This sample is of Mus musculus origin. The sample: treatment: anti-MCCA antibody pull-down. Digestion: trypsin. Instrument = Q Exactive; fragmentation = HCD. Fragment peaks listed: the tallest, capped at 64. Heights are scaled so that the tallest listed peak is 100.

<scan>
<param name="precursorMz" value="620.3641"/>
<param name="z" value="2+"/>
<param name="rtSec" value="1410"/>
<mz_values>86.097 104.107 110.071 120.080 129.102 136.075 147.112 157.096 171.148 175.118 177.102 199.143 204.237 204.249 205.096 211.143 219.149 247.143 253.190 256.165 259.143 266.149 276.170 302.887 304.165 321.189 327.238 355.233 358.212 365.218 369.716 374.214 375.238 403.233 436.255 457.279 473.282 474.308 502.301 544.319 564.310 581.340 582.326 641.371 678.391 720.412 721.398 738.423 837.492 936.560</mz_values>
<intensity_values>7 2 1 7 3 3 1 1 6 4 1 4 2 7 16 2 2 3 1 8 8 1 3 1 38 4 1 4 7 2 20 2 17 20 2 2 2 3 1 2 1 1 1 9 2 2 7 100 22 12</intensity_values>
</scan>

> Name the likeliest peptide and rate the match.
FGVVVPPAVAGAR
How sure: confident

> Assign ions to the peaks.
m/z 175.118: y1
m/z 374.214: y4
m/z 473.282: y5
m/z 544.319: y6
m/z 641.371: y7
m/z 321.189: y7^2
m/z 738.423: y8
m/z 369.716: y8^2
m/z 837.492: y9
m/z 936.560: y10
m/z 205.096: b2
m/z 304.165: b3
m/z 403.233: b4
m/z 502.301: b5
m/z 721.398: y8-NH3
m/z 581.340: b6-H2O
m/z 678.391: b7-H2O
m/z 177.102: a2
m/z 276.170: a3
m/z 375.238: a4
m/z 474.308: a5
m/z 129.102: GV-CO internal
m/z 157.096: GV internal
m/z 171.148: VV-CO internal
m/z 199.143: VV internal
m/z 256.165: GVV internal
m/z 266.149: PPA internal
m/z 355.233: GVVV internal
m/z 365.218: VPPA internal
m/z 436.255: PPAVA internal
m/z 120.080: imm(F)

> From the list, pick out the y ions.
y1, y4, y5, y6, y7, y8, y9 and y10.